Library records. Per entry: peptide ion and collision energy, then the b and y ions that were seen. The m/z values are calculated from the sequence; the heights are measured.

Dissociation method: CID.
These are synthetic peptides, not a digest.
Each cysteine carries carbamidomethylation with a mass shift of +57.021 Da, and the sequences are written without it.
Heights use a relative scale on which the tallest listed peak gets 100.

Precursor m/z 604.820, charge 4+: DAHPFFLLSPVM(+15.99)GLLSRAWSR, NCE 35
175.119 ... 1 y1
187.071 ... 1 b2
211.095 ... 1 b4++
260.137 ... 1 y4++
262.151 ... 1 y2
284.629 ... 1 b5++
292.500 ... 1 y7+++
324.130 ... 4 b3
330.194 ... 1 y8+++
338.188 ... 1 y5++
349.202 ... 1 y9+++
358.164 ... 2 b6++
381.704 ... 1 y6++
398.213 ... 2 y10+++
414.706 ... 13 b7++
421.183 ... 2 b4
431.236 ... 2 y11+++
438.246 ... 2 y7++
448.230 ... 2 y3
471.248 ... 33 b8++
492.598 ... 92 y13+++
494.788 ... 4 y8++
514.764 ... 40 b9++
519.267 ... 2 y4
523.299 ... 8 y9++
530.292 ... 26 y14+++
563.290 ... 4 b10++
568.251 ... 6 b5
596.816 ... 18 y10++
612.824 ... 1 b11++
633.338 ... 3 b17+++
646.351 ... 9 y11++
657.017 ... 6 b18+++
675.369 ... 1 y5
686.342 ... 4 b12++
694.877 ... 98 y12++
698.384 ... 3 y18+++
714.853 ... 4 b13++
715.320 ... 16 b6
719.043 ... 4 b19+++
738.393 ... 100 y13++
762.401 ... 1 y6
767.749 ... 3 y20+++
794.935 ... 45 y14++
828.404 ... 30 b7
851.477 ... 8 y15++
871.453 ... 2 b16++
875.485 ... 1 y7
925.011 ... 1 y16++
941.488 ... 16 b8
949.503 ... 2 b17++
988.569 ... 1 y8
998.545 ... 1 y17++
1028.520 ... 9 b9
1045.590 ... 1 y9
1115.601 ... 1 y19++
1121.578 ... 1 b20++
1151.120 ... 1 y20++
1224.641 ... 1 b11
1388.747 ... 1 y12
1428.698 ... 1 b13

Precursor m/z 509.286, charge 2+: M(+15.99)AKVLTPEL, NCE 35
219.080 ... 1 b2
261.145 ... 2 y2
330.691 ... 1 b6++
347.175 ... 1 b3
358.197 ... 88 y3
379.217 ... 5 b7++
400.250 ... 1 y7++
435.768 ... 1 y8++
443.739 ... 65 b8++
446.243 ... 2 b4
459.245 ... 20 y4
559.327 ... 19 b5
572.329 ... 1 y5
660.375 ... 100 b6
671.397 ... 1 y6
757.428 ... 3 b7
799.492 ... 2 y7
870.529 ... 1 y8
886.470 ... 13 b8

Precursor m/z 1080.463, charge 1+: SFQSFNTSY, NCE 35
363.166 ... 8 b3
370.161 ... 3 y3
450.198 ... 18 b4
484.204 ... 10 y4
597.267 ... 33 b5
631.272 ... 17 y5
711.310 ... 35 b6
718.304 ... 25 y6
812.357 ... 100 b7
846.363 ... 55 y7
899.389 ... 93 b8
993.431 ... 1 y8

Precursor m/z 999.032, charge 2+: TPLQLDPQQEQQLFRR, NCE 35
312.192 ... 1 b3
331.220 ... 1 y2
440.250 ... 2 b4
478.288 ... 1 y3
553.334 ... 1 b5
591.373 ... 1 y4
665.355 ... 100 y10++
668.361 ... 13 b6
719.431 ... 1 y5
722.868 ... 1 y11++
765.414 ... 1 b7
779.410 ... 1 y12++
843.440 ... 1 y13++
847.490 ... 2 y6
893.473 ... 1 b8
899.982 ... 6 y14++
948.508 ... 1 y15++
976.532 ... 3 y7
1104.591 ... 1 y8
1150.574 ... 1 b10
1232.649 ... 1 y9
1278.632 ... 1 b11
1329.702 ... 25 y10
1406.691 ... 1 b12
1444.729 ... 1 y11
1666.844 ... 1 b14
1685.872 ... 1 y13
1822.945 ... 1 b15

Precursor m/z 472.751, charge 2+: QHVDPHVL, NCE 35
231.170 ... 9 y2
233.145 ... 1 y4++
266.125 ... 7 b2
289.140 ... 1 b5++
340.192 ... 1 y6++
357.670 ... 7 b6++
365.193 ... 5 b3
368.229 ... 6 y3
407.204 ... 46 b7++
480.220 ... 100 b4
577.273 ... 1 b5
580.309 ... 21 y5
679.377 ... 21 y6
714.332 ... 5 b6
813.400 ... 1 b7
816.436 ... 1 y7

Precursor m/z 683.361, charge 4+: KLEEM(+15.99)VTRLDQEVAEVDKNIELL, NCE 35
242.186 ... 1 b2
245.186 ... 3 y2
324.157 ... 1 b5++
335.180 ... 1 b8+++
365.229 ... 1 y6++
371.229 ... 1 b3
374.229 ... 1 y3
411.217 ... 1 b10+++
424.215 ... 1 b7++
472.277 ... 1 y8++
487.313 ... 1 y4
500.271 ... 1 b4
502.266 ... 1 b8++
529.940 ... 1 b13+++
553.619 ... 3 b14+++
572.316 ... 1 y10++
596.633 ... 3 b15+++
601.356 ... 3 y5
616.321 ... 2 b10++
621.851 ... 1 y11++
628.674 ... 1 y16+++
629.656 ... 3 b16+++
647.307 ... 2 b5
662.357 ... 2 y17+++
686.372 ... 1 y12++
695.379 ... 1 y18+++
710.696 ... 1 b18+++
729.451 ... 1 y6
744.872 ... 2 b12++
746.375 ... 2 b6
748.711 ... 4 b19+++
750.401 ... 1 y13++
786.405 ... 1 b20+++
794.406 ... 6 b13++
829.420 ... 100 b21+++
829.925 ... 66 b14++
830.419 ... 66 y21+++
844.477 ... 2 y7
847.423 ... 1 b7
864.457 ... 1 y15++
867.114 ... 65 b22+++
868.114 ... 49 y22+++
894.446 ... 9 b15++
942.507 ... 1 y16++
943.546 ... 3 y8
943.980 ... 3 b16++
1001.494 ... 2 b17++
1003.524 ... 1 b8
1042.565 ... 1 y18++
1065.541 ... 1 b18++
1072.589 ... 1 y9
1116.608 ... 1 b9
1122.562 ... 3 b19++
1143.626 ... 1 y10
1179.104 ... 1 b20++
1180.604 ... 1 y20++
1231.635 ... 1 b10
1242.694 ... 1 y11
1243.626 ... 5 b21++
1587.805 ... 1 b13
1614.822 ... 1 y14
1658.842 ... 1 b14